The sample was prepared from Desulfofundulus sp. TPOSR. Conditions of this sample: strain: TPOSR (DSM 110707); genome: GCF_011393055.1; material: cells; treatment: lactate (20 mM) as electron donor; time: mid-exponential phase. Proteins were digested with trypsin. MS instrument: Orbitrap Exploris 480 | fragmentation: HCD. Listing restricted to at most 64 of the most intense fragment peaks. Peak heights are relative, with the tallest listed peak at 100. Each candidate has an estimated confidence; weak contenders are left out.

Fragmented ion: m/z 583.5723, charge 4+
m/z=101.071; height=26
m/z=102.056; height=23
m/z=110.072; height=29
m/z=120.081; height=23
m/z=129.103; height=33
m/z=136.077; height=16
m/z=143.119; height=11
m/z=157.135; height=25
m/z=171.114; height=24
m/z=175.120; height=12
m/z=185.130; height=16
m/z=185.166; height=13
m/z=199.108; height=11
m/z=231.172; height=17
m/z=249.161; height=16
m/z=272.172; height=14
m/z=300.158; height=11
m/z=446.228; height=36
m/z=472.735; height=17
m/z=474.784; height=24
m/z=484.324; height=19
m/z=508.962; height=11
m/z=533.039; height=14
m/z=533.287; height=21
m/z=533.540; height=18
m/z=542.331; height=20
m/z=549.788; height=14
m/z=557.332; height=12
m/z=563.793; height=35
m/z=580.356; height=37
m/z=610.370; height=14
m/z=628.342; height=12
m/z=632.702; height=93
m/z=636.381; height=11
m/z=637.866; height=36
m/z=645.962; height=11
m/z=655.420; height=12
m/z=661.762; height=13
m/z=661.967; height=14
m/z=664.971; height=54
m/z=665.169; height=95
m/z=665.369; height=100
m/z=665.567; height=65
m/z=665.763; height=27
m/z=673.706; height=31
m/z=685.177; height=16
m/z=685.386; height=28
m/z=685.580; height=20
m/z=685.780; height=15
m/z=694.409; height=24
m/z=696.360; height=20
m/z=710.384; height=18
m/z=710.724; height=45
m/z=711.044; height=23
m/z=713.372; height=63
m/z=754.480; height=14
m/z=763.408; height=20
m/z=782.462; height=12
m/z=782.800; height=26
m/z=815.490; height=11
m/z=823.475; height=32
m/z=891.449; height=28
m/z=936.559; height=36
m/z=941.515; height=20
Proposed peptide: ALQHEIDHLDGILFIDRAVR - 90%
Molecular formula: C104H167N31O30
Theoretical neutral mass: 2330.2495 Da
Matched intensity: 20%
Bonds covered: 8 of 19
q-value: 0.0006
Measured neutral mass: 2330.260 Da
Stretches of unproven order: A1-L2, E5-D7, G11-V19
Peaks accounted for: 580.36 y10^2+ | 637.87 y11^2+ | 673.71 y17^3+ | 110.07 immonium H | 101.07 immonium Q | 157.14 a2 | 694.41 y12^2+ | 120.08 immonium F | 102.06 immonium E | 941.52 y16^2+ | 472.74 b8^2+ | 185.13 b2 | 175.12 y1 | 508.96 y13^3+